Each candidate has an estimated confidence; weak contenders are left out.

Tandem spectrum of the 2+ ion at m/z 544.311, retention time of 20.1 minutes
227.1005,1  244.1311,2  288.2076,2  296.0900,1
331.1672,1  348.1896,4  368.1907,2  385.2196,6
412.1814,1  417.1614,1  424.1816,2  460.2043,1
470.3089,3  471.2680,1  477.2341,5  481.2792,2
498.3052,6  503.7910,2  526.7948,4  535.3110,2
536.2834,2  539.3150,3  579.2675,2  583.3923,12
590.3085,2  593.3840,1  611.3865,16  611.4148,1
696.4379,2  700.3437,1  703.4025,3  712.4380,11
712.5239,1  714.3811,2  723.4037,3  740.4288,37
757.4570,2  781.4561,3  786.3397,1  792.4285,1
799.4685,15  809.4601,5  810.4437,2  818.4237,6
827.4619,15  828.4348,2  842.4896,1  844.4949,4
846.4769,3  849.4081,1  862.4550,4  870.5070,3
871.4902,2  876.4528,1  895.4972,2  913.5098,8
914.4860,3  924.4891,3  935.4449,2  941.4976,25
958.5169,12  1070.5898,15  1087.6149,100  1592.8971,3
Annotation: 244.1311 is y2-NH3 | 331.1672 is y3-NH3 | 348.1896 is y3 | 368.1907 is b3-NH3 | 385.2196 is b3 | 460.2043 is y4-NH3 | 470.3089 is a4 | 477.2341 is y4 | 481.2792 is b4-NH3 | 498.3052 is b4 | 535.3110 is precursor-H2O++ | 583.3923 is a5 | 590.3085 is y5 | 593.3840 is b5-H2O | 611.3865 is b5 | 703.4025 is y6 | 712.4380 is a6 | 723.4037 is b6-NH3 | 740.4288 is b6 | 799.4685 is a7 | 809.4601 is b7-H2O | 810.4437 is b7-NH3 | 818.4237 is y7 | 827.4619 is b7 | 913.5098 is a8 | 924.4891 is b8-NH3 | 941.4976 is b8 | 1087.6149 is precursor
Best match: LRDLLESNK (99%)
Explained intensity: 76%
Bonds covered: 7 of 8
Residues whose order the peaks leave open: L1-R2

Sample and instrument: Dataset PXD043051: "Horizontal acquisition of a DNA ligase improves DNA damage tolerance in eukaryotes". Sample origin: Adineta vaga. Sample details: material: whole animal soluble protein extract. Proteolytic enzyme: trypsin. Acquisition instrument: timsTOF Pro.